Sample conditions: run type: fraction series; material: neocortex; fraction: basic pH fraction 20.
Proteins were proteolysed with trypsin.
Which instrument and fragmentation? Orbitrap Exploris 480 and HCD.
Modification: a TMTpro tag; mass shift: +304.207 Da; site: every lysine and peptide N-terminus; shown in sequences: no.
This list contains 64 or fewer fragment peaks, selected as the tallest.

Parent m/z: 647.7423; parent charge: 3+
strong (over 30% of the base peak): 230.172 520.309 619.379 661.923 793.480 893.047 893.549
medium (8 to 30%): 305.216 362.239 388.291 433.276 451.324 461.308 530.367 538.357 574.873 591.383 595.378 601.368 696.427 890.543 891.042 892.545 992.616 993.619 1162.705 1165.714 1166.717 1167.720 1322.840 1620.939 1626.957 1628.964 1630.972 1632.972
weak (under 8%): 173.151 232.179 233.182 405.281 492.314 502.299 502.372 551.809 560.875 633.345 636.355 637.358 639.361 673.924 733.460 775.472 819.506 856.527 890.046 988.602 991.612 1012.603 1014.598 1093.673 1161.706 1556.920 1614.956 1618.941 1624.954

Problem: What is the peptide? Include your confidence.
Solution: GASVPKPTGSK [99%]

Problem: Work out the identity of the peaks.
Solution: [(305.22, "cleaved tag"), (362.24, "b1"), (405.28, "a2"), (433.28, "b2"), (451.32, "y1"), (492.31, "a3"), (502.30, "b3-H2O"), (502.37, "PK-CO internal"), (520.31, "b3"), (530.37, "PK internal"), (538.36, "y2"), (574.87, "b6(2+)"), (591.38, "a4"), (595.38, "y3"), (601.37, "b4-H2O"), (619.38, "b4"), (661.92, "y7(2+)"), (673.92, "b8(2+)"), (696.43, "y4"), (775.47, "y5-H2O"), (793.48, "y5"), (1322.84, "y7")]

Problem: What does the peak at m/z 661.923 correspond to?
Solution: The signal at m/z 661.923 is annotated y7(2+): the last 7 residues (PKPTGSK), charge 2+.

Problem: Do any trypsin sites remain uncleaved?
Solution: No site was missed.